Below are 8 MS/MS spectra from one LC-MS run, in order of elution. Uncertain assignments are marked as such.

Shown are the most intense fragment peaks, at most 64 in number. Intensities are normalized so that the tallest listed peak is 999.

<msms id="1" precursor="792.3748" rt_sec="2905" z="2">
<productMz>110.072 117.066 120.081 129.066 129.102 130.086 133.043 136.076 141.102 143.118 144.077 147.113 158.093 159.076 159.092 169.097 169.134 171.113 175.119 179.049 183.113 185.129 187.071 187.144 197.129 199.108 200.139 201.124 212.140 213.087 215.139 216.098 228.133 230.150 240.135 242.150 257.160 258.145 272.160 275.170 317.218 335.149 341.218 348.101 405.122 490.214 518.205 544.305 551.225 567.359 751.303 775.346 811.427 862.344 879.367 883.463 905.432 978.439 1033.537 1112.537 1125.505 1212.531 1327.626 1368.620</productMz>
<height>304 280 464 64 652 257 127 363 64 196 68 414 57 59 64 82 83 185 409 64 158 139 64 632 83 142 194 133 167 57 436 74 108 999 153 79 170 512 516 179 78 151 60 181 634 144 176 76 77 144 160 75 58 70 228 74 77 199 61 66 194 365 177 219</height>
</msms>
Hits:
#1 TLGVSFVQAESEC[+57.0215]R at M+1, 90%
Modifications: carbamidomethylation on C13
Protein's organism: Homo sapiens
Neutral mass: 1582.735 Da (M+1 peak)
Ions assigned:
175.119 y1
335.149 y2
551.225 y4
751.303 y6
879.367 y7
978.439 y8
1125.505 y9
1212.531 y10
1368.620 y12
215.139 b2
272.160 b3
158.093 y1-NH3
862.344 y7-NH3
197.129 b2-H2O
187.144 a2
120.081 immonium F
133.043 immonium C(cam)

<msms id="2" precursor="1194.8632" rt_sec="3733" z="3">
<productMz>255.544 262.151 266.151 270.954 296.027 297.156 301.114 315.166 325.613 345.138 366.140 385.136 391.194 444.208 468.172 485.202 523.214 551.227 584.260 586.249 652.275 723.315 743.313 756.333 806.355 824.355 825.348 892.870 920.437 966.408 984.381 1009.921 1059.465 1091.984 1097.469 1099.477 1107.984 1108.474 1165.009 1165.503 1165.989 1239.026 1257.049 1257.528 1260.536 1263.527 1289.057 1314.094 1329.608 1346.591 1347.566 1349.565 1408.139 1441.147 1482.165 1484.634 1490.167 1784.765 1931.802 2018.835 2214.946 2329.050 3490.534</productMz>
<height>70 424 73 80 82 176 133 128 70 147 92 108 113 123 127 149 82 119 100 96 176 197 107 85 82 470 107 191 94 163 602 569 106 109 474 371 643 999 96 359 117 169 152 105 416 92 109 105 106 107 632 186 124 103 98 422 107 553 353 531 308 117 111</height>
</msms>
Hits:
#1 VTNEGTTSTLTM[+15.9949]NPVSFGNEHSYLC[+57.0215]TATC[+57.0215]ESR at M+2, 70%
#2 VTNEGTTSTLTM[+15.9949]N[+0.9840]PVSFGNEHSYLC[+57.0215]TATC[+57.0215]ESR at M+1, 25%
Protein's organism: Homo sapiens
Neutral mass: 3581.568 Da (M+2 peak)
Ions assigned (first sequence):
262.151 y2
391.194 y3
551.227 y4
652.275 y5
723.315 y6
824.355 y7
984.381 y8
1097.469 y9
1260.536 y10
1347.566 y11
1484.634 y12
1784.765 y15
892.870 y15++
1931.802 y16
966.408 y16++
2018.835 y17
1009.921 y17++
1059.465 y18++
2214.946 y19
1107.984 y19++
1165.009 y20++
1289.057 y22++
1490.167 y26++
315.166 b3
444.208 b4
806.355 y7-H2O
1099.477 y19-NH3++
1257.049 y22-CH4SO++
297.156 b3-H2O
584.260 b6-H2O
1349.565 b13-NH3
301.114 internal NEG
345.138 internal TNE
1165.503 y20++ M+1

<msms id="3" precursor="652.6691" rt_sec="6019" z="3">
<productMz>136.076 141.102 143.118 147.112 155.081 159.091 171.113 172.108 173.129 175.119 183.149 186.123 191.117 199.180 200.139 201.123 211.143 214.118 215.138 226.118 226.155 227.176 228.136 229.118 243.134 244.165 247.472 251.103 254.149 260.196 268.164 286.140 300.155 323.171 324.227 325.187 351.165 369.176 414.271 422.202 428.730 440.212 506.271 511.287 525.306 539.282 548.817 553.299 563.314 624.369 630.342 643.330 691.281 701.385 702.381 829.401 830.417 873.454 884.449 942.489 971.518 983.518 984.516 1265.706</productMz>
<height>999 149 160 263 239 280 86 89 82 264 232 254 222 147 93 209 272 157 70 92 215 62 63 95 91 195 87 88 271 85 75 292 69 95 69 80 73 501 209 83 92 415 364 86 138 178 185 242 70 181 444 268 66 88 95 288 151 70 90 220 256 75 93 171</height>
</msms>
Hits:
#1 [+57.0215]-C[+57.0215]PTQFPLILWHPYAR, 35%
#2 none of these, 65%
Neutral mass: 1954.985 Da
Ions assigned:
175.119 y1
506.271 y4
643.330 y5
829.401 y6
942.489 y7
1265.706 y10
691.281 b5
324.227 internal PLI
136.076 immonium Y
159.091 immonium W

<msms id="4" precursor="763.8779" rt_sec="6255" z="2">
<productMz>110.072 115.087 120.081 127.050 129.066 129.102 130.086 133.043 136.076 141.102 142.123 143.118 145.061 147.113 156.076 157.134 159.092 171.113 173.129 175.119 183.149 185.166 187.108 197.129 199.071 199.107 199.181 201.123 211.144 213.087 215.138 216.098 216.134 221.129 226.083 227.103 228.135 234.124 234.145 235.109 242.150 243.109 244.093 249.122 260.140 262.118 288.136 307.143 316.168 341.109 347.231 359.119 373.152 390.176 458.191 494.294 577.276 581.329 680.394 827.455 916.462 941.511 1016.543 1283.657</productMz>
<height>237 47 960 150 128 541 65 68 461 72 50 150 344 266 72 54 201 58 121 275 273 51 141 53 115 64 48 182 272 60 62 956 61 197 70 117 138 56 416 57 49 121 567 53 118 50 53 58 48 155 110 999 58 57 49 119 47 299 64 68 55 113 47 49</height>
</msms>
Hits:
#1 [+57.0215]-DADVQNFVSFISK, 65%
#2 none of these, 35%
Neutral mass: 1525.741 Da
Ions assigned:
147.113 y1
234.145 y2
347.231 y3
494.294 y4
581.329 y5
680.394 y6
827.455 y7
941.511 y8
1283.657 y11
244.093 b2
359.119 b3
458.191 b4
129.102 y1-H2O
130.086 y1-NH3
216.134 y2-H2O
226.083 b2-H2O
341.109 b3-H2O
145.061 a1
216.098 a2
173.129 internal IS-CO
187.108 internal VS
201.123 internal IS
228.135 internal VQ
234.124 internal NF-CO
235.109 internal SF
243.109 internal QN
262.118 internal NF
390.176 internal QNF
120.081 immonium F

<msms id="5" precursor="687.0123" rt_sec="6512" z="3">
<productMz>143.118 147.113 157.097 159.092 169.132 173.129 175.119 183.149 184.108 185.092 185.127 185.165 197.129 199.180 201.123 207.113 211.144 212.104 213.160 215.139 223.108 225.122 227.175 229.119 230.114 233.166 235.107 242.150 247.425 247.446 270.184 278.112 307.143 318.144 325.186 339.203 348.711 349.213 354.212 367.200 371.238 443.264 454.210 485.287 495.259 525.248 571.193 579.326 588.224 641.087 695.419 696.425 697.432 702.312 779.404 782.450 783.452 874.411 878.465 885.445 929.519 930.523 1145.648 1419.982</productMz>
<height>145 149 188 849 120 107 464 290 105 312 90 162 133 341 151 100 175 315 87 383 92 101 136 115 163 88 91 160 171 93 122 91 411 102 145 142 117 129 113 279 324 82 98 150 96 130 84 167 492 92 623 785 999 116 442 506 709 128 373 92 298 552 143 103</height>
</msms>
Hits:
#1 WKDDVQLWLSYVAFC[+57.0215]K at M+1, 75%
#2 none of these, 25%
Neutral mass: 2058.015 Da (M+1 peak)
Ions assigned:
147.113 y1
307.143 y2
454.210 y3
525.248 y4
874.411 y7
885.445 b7
159.092 immonium W

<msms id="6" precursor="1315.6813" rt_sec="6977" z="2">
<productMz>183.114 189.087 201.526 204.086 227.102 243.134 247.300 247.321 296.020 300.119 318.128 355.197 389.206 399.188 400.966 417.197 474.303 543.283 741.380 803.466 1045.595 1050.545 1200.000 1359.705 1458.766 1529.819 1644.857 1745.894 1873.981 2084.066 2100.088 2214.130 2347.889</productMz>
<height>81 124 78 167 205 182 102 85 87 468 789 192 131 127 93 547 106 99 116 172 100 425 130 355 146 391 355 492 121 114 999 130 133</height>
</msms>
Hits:
#1 STEVLPEKTDAVNEALESLESVLR at M+1, 99%
Modifications: none
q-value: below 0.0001
Protein's organism: Homo sapiens
Neutral mass: 2629.348 Da (M+1 peak)
Ions assigned:
474.303 y4
803.466 y7
1045.595 y9
1359.705 y12
1458.766 y13
1529.819 y14
1644.857 y15
1745.894 y16
1873.981 y17
2100.088 y19
1050.545 y19++
189.087 b2
318.128 b3
417.197 b4
300.119 b3-H2O
399.188 b4-H2O
389.206 a4
227.102 internal PE
243.134 internal LE
355.197 internal PEK

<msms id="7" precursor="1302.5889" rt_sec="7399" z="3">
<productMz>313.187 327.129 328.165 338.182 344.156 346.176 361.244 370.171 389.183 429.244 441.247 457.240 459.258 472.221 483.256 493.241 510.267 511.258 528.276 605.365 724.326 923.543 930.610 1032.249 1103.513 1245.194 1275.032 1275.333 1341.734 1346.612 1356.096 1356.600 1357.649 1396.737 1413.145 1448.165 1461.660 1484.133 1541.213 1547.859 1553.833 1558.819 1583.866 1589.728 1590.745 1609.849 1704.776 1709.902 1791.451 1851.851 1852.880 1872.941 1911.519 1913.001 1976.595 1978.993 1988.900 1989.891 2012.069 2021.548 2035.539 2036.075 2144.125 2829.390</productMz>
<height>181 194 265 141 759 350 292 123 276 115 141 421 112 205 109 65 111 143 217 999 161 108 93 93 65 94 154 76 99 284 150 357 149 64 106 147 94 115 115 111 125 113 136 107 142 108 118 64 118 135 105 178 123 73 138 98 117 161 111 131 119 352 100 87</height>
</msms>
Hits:
#1 YSN[+0.9840]EDTLSVALPYFWEHFDKDGWSLWYSEYR at M+1, 55%
#2 YSNEDTLSVALPYFWEHFDKDGWSLWYSEYR at M+2, 35%
Protein's organism: Homo sapiens
Neutral mass: 3904.745 Da (M+1 peak)
Ions assigned (first sequence):
338.182 y2
1103.513 y8
1346.612 y10
1461.660 y11
1589.728 y12
1704.776 y13
1851.851 y14
1988.900 y15
1356.096 y20++
1448.165 y22++
1541.213 y24++
1356.600 y20++ M+1
1989.891 y15 M+1

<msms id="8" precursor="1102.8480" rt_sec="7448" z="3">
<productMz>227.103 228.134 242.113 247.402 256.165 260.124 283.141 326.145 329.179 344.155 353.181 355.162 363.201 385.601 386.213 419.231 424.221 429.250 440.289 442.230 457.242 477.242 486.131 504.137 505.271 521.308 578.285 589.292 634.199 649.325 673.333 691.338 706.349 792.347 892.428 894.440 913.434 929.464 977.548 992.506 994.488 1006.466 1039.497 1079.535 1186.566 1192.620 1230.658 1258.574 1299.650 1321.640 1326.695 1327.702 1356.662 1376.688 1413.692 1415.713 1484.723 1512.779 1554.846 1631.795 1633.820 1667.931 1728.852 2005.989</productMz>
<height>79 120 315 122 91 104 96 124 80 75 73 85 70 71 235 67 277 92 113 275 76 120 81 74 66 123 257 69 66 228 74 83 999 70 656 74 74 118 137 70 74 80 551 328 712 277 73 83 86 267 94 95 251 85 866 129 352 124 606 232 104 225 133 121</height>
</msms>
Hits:
#1 GASQIYAGYTC[+57.0215]SFAVSEVGGLFFWGATNTSR at M+2, 99%
Modifications: carbamidomethylation on C11
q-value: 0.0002
Protein's organism: Homo sapiens
Neutral mass: 3305.522 Da (M+2 peak)
Ions assigned:
363.201 y3
477.242 y4
578.285 y5
649.325 y6
706.349 y7
892.428 y8
1039.497 y9
1186.566 y10
1299.650 y11
1356.662 y12
1413.692 y13
1512.779 y14
1728.852 y16
344.155 b4
457.242 b5
691.338 b7
326.145 b4-H2O
673.333 b7-H2O
228.134 internal GGL

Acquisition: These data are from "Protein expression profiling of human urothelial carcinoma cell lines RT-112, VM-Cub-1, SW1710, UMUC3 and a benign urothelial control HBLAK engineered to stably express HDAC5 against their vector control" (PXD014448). Material from Homo sapiens was analysed. Proteins were subjected to digestion with trypsin. MS/MS on Q Exactive, fragmentation by HCD.